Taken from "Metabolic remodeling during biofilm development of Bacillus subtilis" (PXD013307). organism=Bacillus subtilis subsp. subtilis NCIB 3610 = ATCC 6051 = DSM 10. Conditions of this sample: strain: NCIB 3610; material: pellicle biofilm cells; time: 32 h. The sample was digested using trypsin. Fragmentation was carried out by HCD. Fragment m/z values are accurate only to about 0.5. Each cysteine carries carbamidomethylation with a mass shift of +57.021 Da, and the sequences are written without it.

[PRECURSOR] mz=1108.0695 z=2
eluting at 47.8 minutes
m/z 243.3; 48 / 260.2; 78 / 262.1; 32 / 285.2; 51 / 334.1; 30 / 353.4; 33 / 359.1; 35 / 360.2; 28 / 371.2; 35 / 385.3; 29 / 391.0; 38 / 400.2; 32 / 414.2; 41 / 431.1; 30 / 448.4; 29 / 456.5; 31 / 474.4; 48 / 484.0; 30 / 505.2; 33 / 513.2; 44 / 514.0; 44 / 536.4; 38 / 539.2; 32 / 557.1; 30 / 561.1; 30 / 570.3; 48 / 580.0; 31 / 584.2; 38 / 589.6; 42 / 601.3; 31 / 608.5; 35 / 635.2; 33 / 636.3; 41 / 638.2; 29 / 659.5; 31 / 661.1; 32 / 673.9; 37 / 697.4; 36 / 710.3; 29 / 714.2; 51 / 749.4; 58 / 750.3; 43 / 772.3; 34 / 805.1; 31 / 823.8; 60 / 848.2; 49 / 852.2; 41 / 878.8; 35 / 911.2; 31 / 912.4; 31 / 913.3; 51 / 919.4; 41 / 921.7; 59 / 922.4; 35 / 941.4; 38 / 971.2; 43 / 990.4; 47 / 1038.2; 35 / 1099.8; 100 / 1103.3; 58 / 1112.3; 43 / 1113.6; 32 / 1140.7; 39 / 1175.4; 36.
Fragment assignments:
260.2	y_2 +LK
359.1	y_3 +V
474.4	y_4 +D
749.4	y_6 +CD
848.2	y_7 +V
919.4	y_8 +A
990.4	y_9 +A
1103.3	y_10 +I
852.2	y_16++
285.2	b_3 +LGN
513.2	b_5 +LD
584.2	b_6 +A
Candidates, best first:
1) LGNLDAEKAEAIAAVCDDVLK (99%)
Monoisotopic mass: 2214.1202 Da; Error: +1.9 ppm; Bonds covered: 11 of 20; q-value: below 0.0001; Protein's organism: Bacillus subtilis; Neutral mass: 2214.124 Da